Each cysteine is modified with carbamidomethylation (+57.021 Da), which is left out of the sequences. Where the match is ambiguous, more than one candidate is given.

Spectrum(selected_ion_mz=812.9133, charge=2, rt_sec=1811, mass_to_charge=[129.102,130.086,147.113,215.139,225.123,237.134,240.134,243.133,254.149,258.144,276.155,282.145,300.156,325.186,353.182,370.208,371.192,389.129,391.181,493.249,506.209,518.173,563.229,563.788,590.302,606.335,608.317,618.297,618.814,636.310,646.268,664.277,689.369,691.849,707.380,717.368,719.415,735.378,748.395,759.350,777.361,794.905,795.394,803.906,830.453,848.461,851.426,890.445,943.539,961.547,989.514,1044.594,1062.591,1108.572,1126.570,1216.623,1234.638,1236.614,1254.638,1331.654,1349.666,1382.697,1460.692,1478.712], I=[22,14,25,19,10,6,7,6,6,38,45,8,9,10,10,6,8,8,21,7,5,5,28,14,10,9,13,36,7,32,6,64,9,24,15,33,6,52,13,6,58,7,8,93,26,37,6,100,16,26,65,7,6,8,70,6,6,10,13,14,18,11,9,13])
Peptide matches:
#1 ELGAQHVIITGDDEK, secure, 99%
Modified residues: none | Theoretical neutral mass: 1623.8104 Da | Mass error: +1.0 ppm | Share of listed intensity explained: 92% | Bond coverage: 14 of 14 | Protein: alcohol dehydrogenase (NADP(+)) (SMACR_03462, A0A8S8ZXN4) | Species: Sordaria macrospora
Peak annotations:
y1-H2O: 129.102
y1-NH3: 130.086
y1: 147.113
a2: 215.139
b2-H2O: 225.123
int(HV): 237.134
b2: 243.133
y2-H2O: 258.144
y2: 276.155
b3-H2O: 282.145
b3: 300.156
b4-H2O: 353.182
int(LGAQ): 370.208
b4: 371.192
int(TGDD): 389.129
y3: 391.181
y4: 506.209
y5: 563.229
y10 2+: 563.788
a6: 608.317
b6-H2O: 618.297
y11-H2O 2+: 618.814
b6: 636.310
y6-H2O: 646.268
y6: 664.277
y13 2+: 691.849
a7: 707.380
b7-H2O: 717.368
b7: 735.378
y14 2+: 748.395
y7-H2O: 759.350
y7: 777.361
precursor-H2O 2+: 803.906
b8-H2O: 830.453
b8: 848.461
y8: 890.445
b9-H2O: 943.539
b9: 961.547
y9: 989.514
b10: 1062.591
y10: 1126.570
b12-H2O: 1216.623
b12: 1234.638
y11-H2O: 1236.614
y11: 1254.638
b13-H2O: 1331.654
b13: 1349.666
y13: 1382.697
b14-H2O: 1460.692
b14: 1478.712

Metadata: Sample from Sordaria macrospora. For digestion, trypsin was used.